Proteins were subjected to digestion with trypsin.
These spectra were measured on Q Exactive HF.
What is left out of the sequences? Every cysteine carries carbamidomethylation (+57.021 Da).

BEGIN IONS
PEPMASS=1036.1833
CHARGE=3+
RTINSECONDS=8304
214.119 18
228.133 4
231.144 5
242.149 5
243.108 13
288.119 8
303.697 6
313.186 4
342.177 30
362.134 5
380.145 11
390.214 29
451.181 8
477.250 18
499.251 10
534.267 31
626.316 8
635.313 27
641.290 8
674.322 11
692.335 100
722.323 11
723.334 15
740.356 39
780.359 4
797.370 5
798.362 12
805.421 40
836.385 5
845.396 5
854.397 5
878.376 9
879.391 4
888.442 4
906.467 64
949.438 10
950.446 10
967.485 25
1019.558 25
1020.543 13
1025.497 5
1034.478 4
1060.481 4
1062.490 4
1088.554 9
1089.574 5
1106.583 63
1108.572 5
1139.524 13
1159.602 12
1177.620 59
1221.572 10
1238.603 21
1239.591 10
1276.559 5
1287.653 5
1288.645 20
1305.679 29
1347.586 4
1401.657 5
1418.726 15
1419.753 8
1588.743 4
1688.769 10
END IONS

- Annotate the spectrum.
  390.21: y(3), 477.25: y(4), 534.27: y(5), 635.31: y(6), 692.34: y(7), 805.42: y(8), 906.47: y(9), 1019.56: y(10), 1106.58: y(11), 1177.62: y(12), 1305.68: y(13), 214.12: b(2), 342.18: b(3), 641.29: b(6), 740.36: b(7), 854.40: b(9), 967.49: b(10), 1139.52: b(12), 1238.60: b(13), 1401.66: b(14), 1688.77: b(17), 674.32: y(7)-H2O, 1159.60: y(12)-H2O, 1288.65: y(13)-NH3, 723.33: b(7)-NH3, 780.36: b(8)-NH3, 836.39: b(9)-H2O, 1221.57: b(13)-NH3, 228.13: internal GGI, 242.15: internal LQ, 243.11: internal NQ, 288.12: internal TDA, 313.19: internal ALQ, 362.13: internal YTD-H2O, 380.15: internal YTD, 451.18: internal YTDA

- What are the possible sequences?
  VNQPDSVGGIGDVYTDALQASLTLGTGSWGK (99%)

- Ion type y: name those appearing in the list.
  y3, y4, y5, y6, y7, y8, y9, y10, y11, y12 and y13.

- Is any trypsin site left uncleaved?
  None present.

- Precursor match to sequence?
  Calculated m/z: 1036.1824; error: +0.8 ppm.